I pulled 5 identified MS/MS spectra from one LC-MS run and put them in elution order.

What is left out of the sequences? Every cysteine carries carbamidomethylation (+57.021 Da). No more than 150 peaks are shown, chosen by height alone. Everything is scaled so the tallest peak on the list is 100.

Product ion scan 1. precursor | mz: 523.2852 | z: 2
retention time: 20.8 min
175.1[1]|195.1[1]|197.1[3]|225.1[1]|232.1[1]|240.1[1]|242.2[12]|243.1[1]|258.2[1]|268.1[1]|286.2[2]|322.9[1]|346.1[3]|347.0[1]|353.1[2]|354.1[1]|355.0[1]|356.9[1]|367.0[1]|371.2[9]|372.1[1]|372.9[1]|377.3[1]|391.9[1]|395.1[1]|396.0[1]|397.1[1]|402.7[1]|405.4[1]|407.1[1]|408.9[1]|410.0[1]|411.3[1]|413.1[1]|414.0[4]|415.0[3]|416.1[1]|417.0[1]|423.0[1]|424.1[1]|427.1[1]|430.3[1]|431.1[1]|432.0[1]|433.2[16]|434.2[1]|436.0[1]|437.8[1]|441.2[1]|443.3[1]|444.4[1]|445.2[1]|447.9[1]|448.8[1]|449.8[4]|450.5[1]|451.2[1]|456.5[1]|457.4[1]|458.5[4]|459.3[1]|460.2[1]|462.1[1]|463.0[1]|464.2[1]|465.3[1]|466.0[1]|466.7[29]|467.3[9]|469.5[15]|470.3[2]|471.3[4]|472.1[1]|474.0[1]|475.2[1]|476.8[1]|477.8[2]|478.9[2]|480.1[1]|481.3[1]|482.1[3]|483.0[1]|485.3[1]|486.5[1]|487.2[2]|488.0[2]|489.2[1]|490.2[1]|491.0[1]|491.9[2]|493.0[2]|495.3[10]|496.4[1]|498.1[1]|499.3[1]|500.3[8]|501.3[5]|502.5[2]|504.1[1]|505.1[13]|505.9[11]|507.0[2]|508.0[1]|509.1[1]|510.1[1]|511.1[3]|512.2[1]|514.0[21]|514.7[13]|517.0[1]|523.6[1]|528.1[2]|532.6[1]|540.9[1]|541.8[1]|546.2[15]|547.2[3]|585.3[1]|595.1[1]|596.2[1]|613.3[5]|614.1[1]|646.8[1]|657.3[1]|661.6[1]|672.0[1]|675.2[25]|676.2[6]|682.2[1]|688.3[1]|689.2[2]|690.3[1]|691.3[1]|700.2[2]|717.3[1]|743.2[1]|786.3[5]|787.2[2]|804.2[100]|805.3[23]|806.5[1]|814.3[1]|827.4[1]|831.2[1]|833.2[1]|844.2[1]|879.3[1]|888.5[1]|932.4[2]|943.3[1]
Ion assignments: b2 (242.2), y3 (346.1), b3 (371.2), b3 isotope (372.1), y4 (433.2), y4 isotope (434.2), y8^2+ (466.7), b4-18 (482.1), b4 (500.3), parent-18^2+ (514.0), y5 (546.2), y5 isotope (547.2), b5 (613.3), b5 isotope (614.1), y6 (675.2), y6 isotope (676.2), b6 (700.2), y7-18 (786.3), y7 (804.2), y7 isotope (805.3)
Top hit: IKEELSNGR, 99%
Molecular formula: C43H76N14O16

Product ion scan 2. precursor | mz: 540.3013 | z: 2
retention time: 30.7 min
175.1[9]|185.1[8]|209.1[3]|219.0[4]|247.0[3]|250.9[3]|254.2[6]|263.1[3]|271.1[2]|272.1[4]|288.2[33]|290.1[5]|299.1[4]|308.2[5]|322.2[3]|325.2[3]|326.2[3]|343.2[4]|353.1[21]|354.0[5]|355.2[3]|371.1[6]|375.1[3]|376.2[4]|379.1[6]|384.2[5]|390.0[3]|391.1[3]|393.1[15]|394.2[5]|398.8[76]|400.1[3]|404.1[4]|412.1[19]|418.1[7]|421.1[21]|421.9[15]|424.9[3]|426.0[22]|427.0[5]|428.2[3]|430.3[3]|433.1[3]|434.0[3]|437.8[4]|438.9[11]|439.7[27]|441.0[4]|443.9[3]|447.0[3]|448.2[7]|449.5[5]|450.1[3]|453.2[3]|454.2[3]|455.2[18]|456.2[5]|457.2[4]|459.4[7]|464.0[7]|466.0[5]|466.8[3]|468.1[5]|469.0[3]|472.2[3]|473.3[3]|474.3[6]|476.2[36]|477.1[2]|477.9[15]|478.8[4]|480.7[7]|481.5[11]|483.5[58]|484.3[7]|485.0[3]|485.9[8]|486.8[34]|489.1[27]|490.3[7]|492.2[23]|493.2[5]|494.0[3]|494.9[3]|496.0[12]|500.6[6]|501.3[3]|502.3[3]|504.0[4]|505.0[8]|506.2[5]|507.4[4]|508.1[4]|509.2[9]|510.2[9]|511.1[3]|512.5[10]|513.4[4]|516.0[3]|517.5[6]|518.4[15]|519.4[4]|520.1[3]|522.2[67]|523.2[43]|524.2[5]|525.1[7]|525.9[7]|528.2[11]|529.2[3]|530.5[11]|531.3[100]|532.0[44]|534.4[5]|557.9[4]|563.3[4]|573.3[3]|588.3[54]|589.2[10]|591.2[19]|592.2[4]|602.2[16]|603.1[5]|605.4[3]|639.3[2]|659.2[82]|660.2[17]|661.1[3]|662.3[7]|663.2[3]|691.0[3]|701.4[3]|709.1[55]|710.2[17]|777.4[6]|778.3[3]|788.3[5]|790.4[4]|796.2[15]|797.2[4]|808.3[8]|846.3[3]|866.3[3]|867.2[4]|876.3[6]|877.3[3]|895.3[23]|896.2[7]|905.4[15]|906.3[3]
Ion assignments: y1 (175.1), y2 (290.1), a4 (393.1), y7^2+ (398.8), y3 (418.1), b4 (421.1), y8^2+ (455.2), y4 (489.1), y4 isotope (490.3), b5 (492.2), b5 isotope (493.2), parent-18^2+ (531.3), y5 (588.3), y5 isotope (589.2), b6 (591.2), b6 isotope (592.2), y6 (659.2), y6 isotope (660.2), b7 (662.3), b7 isotope (663.2), b8 (790.4), y7 (796.2), y7 isotope (797.2), b9 (905.4), b9 isotope (906.3)
Top hit: IGLHAVAQDR, 99%
Molecular formula: C46H78N16O14

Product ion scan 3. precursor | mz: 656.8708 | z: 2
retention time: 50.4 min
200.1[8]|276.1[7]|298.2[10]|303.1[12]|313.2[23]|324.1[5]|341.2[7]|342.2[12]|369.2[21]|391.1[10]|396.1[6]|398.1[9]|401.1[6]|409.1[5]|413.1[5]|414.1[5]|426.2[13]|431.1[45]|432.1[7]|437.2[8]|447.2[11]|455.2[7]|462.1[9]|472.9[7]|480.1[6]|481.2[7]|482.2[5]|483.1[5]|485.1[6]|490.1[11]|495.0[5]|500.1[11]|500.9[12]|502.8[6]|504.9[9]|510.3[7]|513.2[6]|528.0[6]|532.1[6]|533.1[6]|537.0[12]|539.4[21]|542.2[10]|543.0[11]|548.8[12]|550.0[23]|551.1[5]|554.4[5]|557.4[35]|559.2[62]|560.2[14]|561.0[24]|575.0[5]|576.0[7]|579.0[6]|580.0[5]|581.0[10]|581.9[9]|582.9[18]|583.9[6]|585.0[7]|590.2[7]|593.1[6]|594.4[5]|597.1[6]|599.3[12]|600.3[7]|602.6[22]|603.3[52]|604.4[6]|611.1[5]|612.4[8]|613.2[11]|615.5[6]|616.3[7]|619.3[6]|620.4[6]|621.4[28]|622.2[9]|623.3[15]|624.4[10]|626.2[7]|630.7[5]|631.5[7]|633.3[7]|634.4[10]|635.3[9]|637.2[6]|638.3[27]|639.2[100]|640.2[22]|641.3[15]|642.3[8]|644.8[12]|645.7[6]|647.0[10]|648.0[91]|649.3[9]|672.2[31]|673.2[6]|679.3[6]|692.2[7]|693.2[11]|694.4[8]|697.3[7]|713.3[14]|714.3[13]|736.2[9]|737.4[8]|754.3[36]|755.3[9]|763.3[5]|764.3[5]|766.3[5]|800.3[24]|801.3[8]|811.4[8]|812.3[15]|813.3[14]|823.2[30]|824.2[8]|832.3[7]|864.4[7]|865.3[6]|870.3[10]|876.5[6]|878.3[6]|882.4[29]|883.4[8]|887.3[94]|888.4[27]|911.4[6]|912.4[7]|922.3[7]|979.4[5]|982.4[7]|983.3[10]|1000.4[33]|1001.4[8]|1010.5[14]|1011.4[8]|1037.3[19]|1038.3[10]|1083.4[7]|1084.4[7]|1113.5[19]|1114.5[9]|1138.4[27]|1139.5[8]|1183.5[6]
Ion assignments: b2 (200.1), y2 (303.1), b3 (313.2), a4 (398.1), b4-17 (409.1), y3-18 (413.1), y3-17 (414.1), b4 (426.2), y3 (431.1), y3 isotope (432.1), y8^2+ (500.9), b5 (513.2), y4-17 (542.2), y9^2+ (557.4), y4 (559.2), y4 isotope (560.2), y10^2+ (621.4), b6-18 (623.3), parent-18^2+ (648.0), y5 (672.2), y5 isotope (673.2), b7-18 (736.2), b7 (754.3), b7 isotope (755.3), y6 (800.3), y6 isotope (801.3), b8-18 (864.4), y7-17 (870.3), b8 (882.4), b8 isotope (883.4), y7 (887.3), y7 isotope (888.4), y8 (1000.4), y8 isotope (1001.4), b9 (1010.5), b9 isotope (1011.4), y9 (1113.5), y9 isotope (1114.5), b10 (1138.4), b10 isotope (1139.5)
Top hit: AQLLSQIQQQR, 99%
Molecular formula: C55H97N19O18

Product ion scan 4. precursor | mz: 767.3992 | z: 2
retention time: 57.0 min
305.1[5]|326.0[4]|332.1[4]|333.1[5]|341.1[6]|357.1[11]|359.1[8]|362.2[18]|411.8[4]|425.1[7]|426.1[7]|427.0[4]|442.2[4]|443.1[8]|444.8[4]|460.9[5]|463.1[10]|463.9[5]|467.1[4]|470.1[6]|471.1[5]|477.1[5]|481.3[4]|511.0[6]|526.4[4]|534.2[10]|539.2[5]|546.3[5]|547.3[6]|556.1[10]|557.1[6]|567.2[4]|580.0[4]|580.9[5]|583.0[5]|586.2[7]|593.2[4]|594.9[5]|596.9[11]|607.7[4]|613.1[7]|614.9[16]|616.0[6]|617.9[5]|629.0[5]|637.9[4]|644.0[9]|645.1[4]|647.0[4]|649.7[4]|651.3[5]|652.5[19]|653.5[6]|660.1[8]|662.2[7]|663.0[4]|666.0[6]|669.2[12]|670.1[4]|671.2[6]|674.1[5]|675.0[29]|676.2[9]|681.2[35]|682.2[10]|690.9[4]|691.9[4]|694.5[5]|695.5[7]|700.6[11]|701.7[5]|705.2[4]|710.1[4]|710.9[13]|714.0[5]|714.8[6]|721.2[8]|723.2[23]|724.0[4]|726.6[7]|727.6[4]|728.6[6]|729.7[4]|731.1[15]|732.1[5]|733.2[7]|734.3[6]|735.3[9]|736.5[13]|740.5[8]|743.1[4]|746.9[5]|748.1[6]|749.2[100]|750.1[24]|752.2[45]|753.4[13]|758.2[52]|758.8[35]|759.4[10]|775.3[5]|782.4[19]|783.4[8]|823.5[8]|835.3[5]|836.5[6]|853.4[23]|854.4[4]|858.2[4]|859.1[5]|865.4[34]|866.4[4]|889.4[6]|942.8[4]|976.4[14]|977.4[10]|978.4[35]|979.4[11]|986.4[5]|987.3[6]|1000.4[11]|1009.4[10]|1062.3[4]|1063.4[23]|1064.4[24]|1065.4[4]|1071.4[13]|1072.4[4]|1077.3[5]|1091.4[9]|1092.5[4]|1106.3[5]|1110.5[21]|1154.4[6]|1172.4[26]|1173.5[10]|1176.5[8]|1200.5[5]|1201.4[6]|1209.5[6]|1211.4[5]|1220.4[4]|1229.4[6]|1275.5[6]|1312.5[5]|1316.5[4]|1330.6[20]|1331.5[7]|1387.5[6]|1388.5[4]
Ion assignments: y3 (305.1), y4 (362.2), b4-18 (425.1), b4 (443.1), y5 (463.1), y6 (534.2), b5-17 (539.2), b5 (556.1), b6-18 (651.3), b6 (669.2), b6 isotope (670.1), y13^2+ (675.0), y7 (681.2), y7 isotope (682.2), y8 (752.2), parent-18^2+ (758.2), b7 (782.4), b7 isotope (783.4), b8 (853.4), b8 isotope (854.4), y9 (865.4), y9 isotope (866.4), y10 (978.4), y10 isotope (979.4), b9 (1000.4), b10 (1071.4), b10 isotope (1072.4), y11 (1091.4), y11 isotope (1092.5), b11 (1172.4), b11 isotope (1173.5), b12 (1229.4), b13-18 (1312.5), b13 (1330.6), b14 (1387.5), b14 isotope (1388.5)
Top hit: GQQEILLAM[+15.9949]ATGTGK, 99%
Molecular formula: C64H112N18O23S

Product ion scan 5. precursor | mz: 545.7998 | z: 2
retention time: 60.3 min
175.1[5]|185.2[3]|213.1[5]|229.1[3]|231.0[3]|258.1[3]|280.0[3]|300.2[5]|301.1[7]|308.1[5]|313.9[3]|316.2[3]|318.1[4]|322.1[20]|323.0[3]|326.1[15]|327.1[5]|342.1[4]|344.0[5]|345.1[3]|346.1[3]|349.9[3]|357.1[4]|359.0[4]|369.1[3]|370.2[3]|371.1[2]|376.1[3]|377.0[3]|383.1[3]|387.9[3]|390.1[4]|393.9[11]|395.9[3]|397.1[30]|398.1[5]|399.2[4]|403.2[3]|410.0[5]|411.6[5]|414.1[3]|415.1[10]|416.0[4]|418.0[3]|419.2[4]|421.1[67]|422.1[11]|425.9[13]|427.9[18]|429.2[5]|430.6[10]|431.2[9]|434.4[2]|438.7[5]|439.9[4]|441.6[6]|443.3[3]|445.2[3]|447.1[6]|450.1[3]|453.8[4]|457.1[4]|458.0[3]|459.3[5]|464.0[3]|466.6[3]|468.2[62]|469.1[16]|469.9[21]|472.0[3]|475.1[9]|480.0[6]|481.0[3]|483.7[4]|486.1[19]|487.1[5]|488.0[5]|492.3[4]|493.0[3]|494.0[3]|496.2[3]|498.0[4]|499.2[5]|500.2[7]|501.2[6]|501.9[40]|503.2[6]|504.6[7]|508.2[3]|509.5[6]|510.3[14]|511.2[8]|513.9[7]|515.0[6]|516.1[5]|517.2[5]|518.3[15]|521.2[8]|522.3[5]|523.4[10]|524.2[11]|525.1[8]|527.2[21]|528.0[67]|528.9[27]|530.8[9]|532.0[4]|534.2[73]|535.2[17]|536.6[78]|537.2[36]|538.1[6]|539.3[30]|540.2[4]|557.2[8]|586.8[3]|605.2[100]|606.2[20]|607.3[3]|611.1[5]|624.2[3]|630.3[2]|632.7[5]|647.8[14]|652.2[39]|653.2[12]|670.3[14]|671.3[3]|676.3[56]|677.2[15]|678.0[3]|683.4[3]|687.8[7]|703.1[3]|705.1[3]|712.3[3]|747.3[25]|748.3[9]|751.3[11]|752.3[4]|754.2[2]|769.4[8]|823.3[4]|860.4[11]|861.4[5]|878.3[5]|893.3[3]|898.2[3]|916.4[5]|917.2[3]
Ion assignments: y1 (175.1), b2 (231.0), y2 (322.1), b3-18 (326.1), b3 (344.0), b4-18 (397.1), b4-18 isotope (398.1), b4 (415.1), b4 isotope (416.0), y3 (421.1), y3 isotope (422.1), y8^2+ (430.6), b5-18 (468.2), b5-18 isotope (469.1), b5 (486.1), b5 isotope (487.1), y4 (534.2), y4 isotope (535.2), parent-18^2+ (536.6), b6 (557.2), y5 (605.2), y5 isotope (606.2), b7-18 (652.2), b7-18 isotope (653.2), b7 (670.3), b7 isotope (671.3), y6 (676.3), y6 isotope (677.2), y7 (747.3), y7 isotope (748.3), b8-18 (751.3), b8-18 isotope (752.3), b8 (769.4), y8 (860.4), y8 isotope (861.4), b9 (916.4)
Top hit: ETLAAAIVM[+15.9949]R, 99%
Molecular formula: C46H83N13O15S

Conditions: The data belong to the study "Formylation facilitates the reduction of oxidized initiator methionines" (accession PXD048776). Organism of origin: Escherichia coli. The study asks how formylation or acetylation of initiator methionines affects their oxidation and their enzymatic reduction by methionine sulfoxide reductases. These two runs appear to be in vitro assays of a formylated MobB N-terminal substrate reduced by MsrA or by MsrB. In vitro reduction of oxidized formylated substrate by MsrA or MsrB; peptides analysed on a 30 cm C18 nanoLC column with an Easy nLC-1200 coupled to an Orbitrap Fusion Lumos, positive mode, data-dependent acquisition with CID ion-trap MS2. Experimental condition: method: C18 nanoLC, Orbitrap Fusion Lumos, positive mode, DDA CID. Cleavage enzyme: trypsin. Precursors were fragmented using CID. Fragments were measured at unit resolution, so match them within 0.5 m/z.